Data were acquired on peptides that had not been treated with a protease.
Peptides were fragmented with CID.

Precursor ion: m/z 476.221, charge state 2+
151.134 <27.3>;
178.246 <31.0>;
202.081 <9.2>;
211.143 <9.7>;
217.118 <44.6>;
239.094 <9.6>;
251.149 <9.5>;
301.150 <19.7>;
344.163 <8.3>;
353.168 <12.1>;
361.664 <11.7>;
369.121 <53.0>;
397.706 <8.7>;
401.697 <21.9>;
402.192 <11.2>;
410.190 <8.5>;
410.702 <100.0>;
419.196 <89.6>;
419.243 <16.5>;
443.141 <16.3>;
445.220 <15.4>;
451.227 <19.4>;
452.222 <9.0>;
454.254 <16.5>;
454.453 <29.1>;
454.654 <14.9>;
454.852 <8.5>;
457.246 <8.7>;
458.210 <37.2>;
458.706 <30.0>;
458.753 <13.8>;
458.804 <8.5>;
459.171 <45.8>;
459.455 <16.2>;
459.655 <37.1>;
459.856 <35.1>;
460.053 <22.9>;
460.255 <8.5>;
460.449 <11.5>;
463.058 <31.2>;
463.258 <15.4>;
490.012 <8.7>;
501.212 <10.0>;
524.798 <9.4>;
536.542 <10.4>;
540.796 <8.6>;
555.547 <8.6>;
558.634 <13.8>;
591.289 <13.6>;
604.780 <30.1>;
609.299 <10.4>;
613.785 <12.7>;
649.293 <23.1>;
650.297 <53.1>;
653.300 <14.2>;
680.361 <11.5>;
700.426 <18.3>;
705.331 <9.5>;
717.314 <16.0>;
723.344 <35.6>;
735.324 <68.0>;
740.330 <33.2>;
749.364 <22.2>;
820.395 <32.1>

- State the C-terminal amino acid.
  T (threonine).

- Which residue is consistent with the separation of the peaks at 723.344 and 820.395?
  Observed 97.051, residue mass 97.053, matched to proline (P).

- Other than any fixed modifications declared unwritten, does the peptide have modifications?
  Modifications to report: none.

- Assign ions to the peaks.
  y2 (217.118); y7-H2O 2+ (353.168); y8-H2O 2+ (401.697); y8-NH3 2+ (402.192); y8 2+ (410.702); y4 (451.227); b5 (501.212); y6-H2O (591.289); y6 (609.299); y7-H2O (705.331); b7-H2O (717.314); y7 (723.344); b7 (735.324); y8 (820.395)

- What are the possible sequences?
  MPNGTPHPT - 99%